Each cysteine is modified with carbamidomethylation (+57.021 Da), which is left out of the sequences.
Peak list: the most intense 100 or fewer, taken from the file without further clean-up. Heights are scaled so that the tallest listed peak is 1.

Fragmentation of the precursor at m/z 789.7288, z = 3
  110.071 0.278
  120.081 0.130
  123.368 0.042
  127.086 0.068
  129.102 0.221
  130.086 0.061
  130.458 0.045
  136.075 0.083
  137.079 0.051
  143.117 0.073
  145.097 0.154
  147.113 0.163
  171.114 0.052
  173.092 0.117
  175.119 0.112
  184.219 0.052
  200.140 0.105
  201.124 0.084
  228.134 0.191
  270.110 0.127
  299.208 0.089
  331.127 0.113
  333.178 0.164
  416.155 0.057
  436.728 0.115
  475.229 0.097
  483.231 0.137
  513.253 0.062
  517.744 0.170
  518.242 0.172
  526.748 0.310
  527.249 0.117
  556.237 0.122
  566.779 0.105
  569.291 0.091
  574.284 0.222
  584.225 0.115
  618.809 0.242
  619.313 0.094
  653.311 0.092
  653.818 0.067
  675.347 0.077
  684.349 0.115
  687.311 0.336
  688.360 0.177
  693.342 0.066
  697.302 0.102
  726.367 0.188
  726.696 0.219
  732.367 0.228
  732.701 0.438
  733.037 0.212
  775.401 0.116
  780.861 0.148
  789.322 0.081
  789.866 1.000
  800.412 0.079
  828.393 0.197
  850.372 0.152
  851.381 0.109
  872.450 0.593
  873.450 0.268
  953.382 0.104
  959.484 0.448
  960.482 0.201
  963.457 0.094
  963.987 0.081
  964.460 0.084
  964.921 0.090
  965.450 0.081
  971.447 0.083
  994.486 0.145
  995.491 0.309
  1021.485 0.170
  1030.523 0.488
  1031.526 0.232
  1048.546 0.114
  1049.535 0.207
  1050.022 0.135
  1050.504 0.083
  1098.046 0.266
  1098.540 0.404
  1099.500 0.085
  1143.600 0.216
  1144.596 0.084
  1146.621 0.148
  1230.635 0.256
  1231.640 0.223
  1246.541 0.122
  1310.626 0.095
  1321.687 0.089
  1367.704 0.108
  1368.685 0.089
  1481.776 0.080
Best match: ATPGDCATLLHSLASPSPLSSER (0.99)
PTMs: only the fixed ones
Monoisotopic mass: 2366.1536 Da
Precursor mass error: +4.6 ppm
Explained intensity: 40%
From protein: Uncharacterized protein (TGME49_310300, S8G3J1)
Position in protein: 815-837
Organism: Toxoplasma gondii
Observed mass: 2366.165 Da
Assigned peaks:
872.450  y8
1030.523  y10
959.484  y9
1098.540  y21++ isotope
110.071  imm. H
873.450  y8 isotope
1098.046  y21++
1230.635  y12
1031.526  y10 isotope
732.367  y14-NH3++
1231.640  y12 isotope
574.284  y5-NH3
1143.600  y11
1049.535  y20++
960.482  y9 isotope
688.360  y6
145.097  a2
270.110  internal PGD
173.092  b2
775.401  y7
436.728  y8++
584.225  b6-H2O
684.349  y13++
175.119  y1
1367.704  y13
569.291  internal PSPLSS
1144.596  y11 isotope
675.347  y13-H2O++

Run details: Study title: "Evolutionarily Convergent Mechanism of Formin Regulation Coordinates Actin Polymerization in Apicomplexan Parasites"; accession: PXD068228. This one is from Toxoplasma gondii ME49. Sample conditions: strain: ME49; extract: in-gel tryptic digest. The digesting enzyme was trypsin. Acquisition was done on Orbitrap Eclipse.